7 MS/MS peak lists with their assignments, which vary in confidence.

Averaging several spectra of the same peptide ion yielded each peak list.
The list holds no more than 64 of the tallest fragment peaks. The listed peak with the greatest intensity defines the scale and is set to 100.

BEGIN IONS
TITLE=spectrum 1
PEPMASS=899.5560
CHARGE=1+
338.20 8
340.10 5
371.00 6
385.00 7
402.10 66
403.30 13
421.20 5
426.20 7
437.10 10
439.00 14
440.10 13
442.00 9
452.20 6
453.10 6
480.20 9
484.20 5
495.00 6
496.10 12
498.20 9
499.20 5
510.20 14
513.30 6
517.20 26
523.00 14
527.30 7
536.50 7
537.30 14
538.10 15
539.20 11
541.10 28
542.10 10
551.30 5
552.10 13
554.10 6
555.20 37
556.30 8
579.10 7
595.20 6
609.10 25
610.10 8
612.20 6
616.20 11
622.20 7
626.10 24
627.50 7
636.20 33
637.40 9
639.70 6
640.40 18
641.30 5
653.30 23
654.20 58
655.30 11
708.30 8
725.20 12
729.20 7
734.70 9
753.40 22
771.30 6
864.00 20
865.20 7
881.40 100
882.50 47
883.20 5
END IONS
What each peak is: y4 = 402.10, y5 +D = 517.20, y6 +V = 616.20, b5 = 498.20, b6 +G = 555.20, b7 +V = 654.20, b8 +V = 753.40, b5-H2O = 480.20, b7-H2O = 636.20, precursor-H2O = 881.40, y4 M+1 = 403.30, b6 M+1 = 556.30, b7 M+1 = 655.30
Assignment: IGLVDGVVK (0.99)

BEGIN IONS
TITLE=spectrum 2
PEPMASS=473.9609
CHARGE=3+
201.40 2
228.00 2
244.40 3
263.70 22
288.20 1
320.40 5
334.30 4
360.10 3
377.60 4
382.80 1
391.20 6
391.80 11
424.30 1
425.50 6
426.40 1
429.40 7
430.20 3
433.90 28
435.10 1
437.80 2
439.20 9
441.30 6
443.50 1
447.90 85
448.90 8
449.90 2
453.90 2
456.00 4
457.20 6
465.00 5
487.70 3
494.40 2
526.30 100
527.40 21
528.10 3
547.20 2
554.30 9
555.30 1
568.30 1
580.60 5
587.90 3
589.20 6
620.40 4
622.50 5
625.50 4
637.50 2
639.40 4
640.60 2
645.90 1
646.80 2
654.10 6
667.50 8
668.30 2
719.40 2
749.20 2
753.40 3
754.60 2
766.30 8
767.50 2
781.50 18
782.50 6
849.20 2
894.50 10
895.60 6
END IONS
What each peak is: y4 = 429.40, y5 +P = 526.30, y5^2 = 263.70, y6 +L = 639.40, y6^2 = 320.40, y7 +N = 753.40, y8^2 +L = 433.90, b4 = 441.30, b5 +I = 554.30, b6 +L = 667.50, b6^2 = 334.30, b7 +N = 781.50, b8 +L = 894.50, b8^2 = 447.90, b8-H2O^2 or b8-NH3^2 = 439.20, y4 M+1 = 430.20, y5 M+1 = 527.40, b5 M+1 = 555.30, y7 M+1 = 754.60, b7 M+1 = 782.50, b8 M+1 = 895.60
Assignment: KQALILNLPGQPK (0.99)

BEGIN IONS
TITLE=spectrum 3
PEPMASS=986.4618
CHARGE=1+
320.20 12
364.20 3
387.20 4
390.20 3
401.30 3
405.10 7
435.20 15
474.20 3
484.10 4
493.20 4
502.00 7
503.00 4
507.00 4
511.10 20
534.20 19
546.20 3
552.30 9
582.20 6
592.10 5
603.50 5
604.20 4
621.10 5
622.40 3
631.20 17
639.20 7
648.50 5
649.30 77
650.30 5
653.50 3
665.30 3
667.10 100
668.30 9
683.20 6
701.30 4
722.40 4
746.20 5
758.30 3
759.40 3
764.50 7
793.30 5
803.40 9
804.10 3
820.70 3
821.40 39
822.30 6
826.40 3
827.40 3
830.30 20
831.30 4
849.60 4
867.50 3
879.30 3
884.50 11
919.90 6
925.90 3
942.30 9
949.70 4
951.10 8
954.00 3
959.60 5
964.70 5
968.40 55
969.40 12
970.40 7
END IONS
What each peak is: y3 +PGF = 320.20, y4 +D = 435.20, y7 +FTF = 830.30, b5 = 552.30, b6 +D = 667.10, b8 +PG = 821.40, b5-H2O = 534.20, b6-H2O = 649.30, b8-H2O = 803.40, precursor-H2O = 968.40, b6-H2O M+1 = 650.30, b8 M+1 = 822.30, y7 M+1 = 831.30
Assignment: GVFTFDPGF (0.99)

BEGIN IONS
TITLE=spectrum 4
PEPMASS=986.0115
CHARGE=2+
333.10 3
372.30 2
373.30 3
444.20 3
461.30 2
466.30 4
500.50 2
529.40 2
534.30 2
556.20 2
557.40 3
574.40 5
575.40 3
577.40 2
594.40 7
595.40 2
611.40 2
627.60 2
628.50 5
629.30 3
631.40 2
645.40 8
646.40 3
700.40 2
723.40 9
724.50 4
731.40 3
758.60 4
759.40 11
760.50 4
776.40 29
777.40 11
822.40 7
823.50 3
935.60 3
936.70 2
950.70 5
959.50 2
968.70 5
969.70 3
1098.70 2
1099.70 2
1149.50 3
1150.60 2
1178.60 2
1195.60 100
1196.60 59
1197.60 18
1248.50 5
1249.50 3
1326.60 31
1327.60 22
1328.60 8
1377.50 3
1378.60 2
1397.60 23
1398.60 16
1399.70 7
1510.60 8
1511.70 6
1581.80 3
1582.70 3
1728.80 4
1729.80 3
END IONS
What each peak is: y4 = 466.30, y5 +Q = 594.40, y6 +E = 723.40, y7 +V = 822.40, y8 +L = 935.60, y9 +Y = 1098.70, y10 +P = 1195.60, y11 +M = 1326.60, y12 +A = 1397.60, y13 +L = 1510.60, y14 +A = 1581.80, y15 +F = 1728.80, b4 = 461.30, b5 +L = 574.40, b6 +A = 645.40, b7 +M = 776.40, b10 +PYL = 1149.50, b11 +V = 1248.50, y5-NH3 = 577.40, y10-NH3 = 1178.60, b3-H2O = 372.30, b3-NH3 = 373.30, b4-NH3 = 444.20, b5-NH3 = 557.40, b6-NH3 = 628.50, b7-NH3 = 759.40, y5 M+1 = 595.40, b6 M+1 = 646.40, y6 M+1 = 724.50, b7-NH3 M+1 = 760.50, b7 M+1 = 777.40, y7 M+1 = 823.50, y8 M+1 = 936.70, y9 M+1 = 1099.70, b10 M+1 = 1150.60, y10 M+1 = 1196.60, b11 M+1 = 1249.50, y11 M+1 = 1327.60, y12 M+1 = 1398.60, y13 M+1 = 1511.70, y14 M+1 = 1582.70, y15 M+1 = 1729.80
Assignment: KNFALAMPYLVEQGFSR (0.99)

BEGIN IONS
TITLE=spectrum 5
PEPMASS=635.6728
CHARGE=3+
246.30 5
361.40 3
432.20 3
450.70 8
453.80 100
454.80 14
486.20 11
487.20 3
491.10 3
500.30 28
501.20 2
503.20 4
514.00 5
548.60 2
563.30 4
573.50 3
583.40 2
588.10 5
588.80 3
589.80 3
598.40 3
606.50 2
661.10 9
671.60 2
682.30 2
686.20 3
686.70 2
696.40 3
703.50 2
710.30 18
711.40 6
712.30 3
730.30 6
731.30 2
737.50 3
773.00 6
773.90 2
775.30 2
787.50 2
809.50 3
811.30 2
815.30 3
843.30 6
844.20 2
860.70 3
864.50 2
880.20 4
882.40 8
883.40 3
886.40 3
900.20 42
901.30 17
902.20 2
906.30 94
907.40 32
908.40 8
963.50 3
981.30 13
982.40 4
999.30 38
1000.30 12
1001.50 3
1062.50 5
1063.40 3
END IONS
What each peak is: y4 = 432.20, y5 +M = 563.30, y6 +F = 710.30, y8 +PV = 906.30, y8^2 = 453.80, y9^2 +V = 503.20, y10 +G = 1062.50, y13^2 +SEI = 696.40, b7 = 730.30, b8 +I = 843.30, b9 +G = 900.20, b9^2 = 450.70, b10 +V = 999.30, b10^2 = 500.30, b9-H2O = 882.40, b10-H2O = 981.30, a5 = 486.20, y6 M+1 = 711.40, b7 M+1 = 731.30, b8 M+1 = 844.20, b9-H2O M+1 = 883.40, b9 M+1 = 901.30, y8 M+1 = 907.40, b10-H2O M+1 = 982.40, b10 M+1 = 1000.30, y10 M+1 = 1063.40
Assignment: LAESLSEIGVPVFMADVK (0.99)

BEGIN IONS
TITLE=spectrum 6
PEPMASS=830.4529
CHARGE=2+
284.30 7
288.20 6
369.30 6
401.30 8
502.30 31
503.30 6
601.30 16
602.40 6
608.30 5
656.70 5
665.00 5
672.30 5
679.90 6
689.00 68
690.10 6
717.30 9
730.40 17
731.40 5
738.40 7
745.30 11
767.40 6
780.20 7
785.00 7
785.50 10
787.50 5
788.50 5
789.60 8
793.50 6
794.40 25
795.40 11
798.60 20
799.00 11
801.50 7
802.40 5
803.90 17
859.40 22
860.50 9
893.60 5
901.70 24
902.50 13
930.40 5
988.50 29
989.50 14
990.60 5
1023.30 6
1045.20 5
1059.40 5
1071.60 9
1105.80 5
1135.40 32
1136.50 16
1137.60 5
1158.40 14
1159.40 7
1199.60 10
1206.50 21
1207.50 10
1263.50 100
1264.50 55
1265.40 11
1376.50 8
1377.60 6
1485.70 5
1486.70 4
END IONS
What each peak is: y2 +LR = 288.20, y3 +L = 401.30, y4 +T = 502.30, y5 +V = 601.30, y6 +E = 730.40, y7 +E = 859.40, y8 +E = 988.50, y9 +M(+15.99) = 1135.40, y10 +A = 1206.50, y11 +G = 1263.50, y12 +I = 1376.50, y12^2 = 689.00, y13^2 +I = 745.30, b7 = 672.30, b9 +EE = 930.40, b10 +E = 1059.40, b11 +V = 1158.40, b14 +TLL = 1485.70, y12-H2O^2 = 679.90, a4 = 369.30, y4 M+1 = 503.30, y5 M+1 = 602.40, y6 M+1 = 731.40, y7 M+1 = 860.50, y8 M+1 = 989.50, y9 M+1 = 1136.50, b11 M+1 = 1159.40, y10 M+1 = 1207.50, y11 M+1 = 1264.50, y12 M+1 = 1377.60, b14 M+1 = 1486.70
Assignment: IGIIGAM(+15.99)EEEVTLLR (0.99)

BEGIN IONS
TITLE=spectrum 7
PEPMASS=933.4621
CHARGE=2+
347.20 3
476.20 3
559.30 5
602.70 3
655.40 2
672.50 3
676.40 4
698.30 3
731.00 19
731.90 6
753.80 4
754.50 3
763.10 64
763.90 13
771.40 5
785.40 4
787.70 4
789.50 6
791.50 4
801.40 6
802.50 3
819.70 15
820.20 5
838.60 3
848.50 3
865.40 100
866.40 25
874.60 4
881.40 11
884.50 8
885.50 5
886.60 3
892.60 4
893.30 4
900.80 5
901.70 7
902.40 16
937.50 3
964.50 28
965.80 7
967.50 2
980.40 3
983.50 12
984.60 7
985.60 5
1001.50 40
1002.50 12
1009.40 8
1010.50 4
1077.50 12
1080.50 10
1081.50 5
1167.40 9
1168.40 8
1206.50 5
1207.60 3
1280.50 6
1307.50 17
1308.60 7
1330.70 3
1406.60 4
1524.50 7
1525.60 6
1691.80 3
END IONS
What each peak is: y7 = 865.40, y8 +V = 964.50, y9 +L = 1077.50, y10 +E = 1206.50, y11 +T = 1307.50, y12 +V = 1406.60, b3 +M(+15.99)AQ = 347.20, b5 +LV = 559.30, b8 +TEL = 902.40, b9 +V = 1001.50, b12 +PTM = 1330.70, b15 +DM(+15.99)V = 1691.80, b7-H2O = 771.40, b8-H2O = 884.50, b9-H2O = 983.50, b10-H2O = 1080.50, y7 M+1 = 866.40, b9 M+1 = 1002.50, y10 M+1 = 1207.60, y11 M+1 = 1308.60
Assignment: M(+15.99)AQLVTELVPTMDM(+15.99)VR (0.75); alternatively M(+15.99)AQLVTELVPTM(+15.99)DMVR (0.20)
The fragments leave the site open.

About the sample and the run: The sample was taken from Escherichia coli. Fragmented using CID. Fragment masses are of low resolution, good to about 0.5 m/z.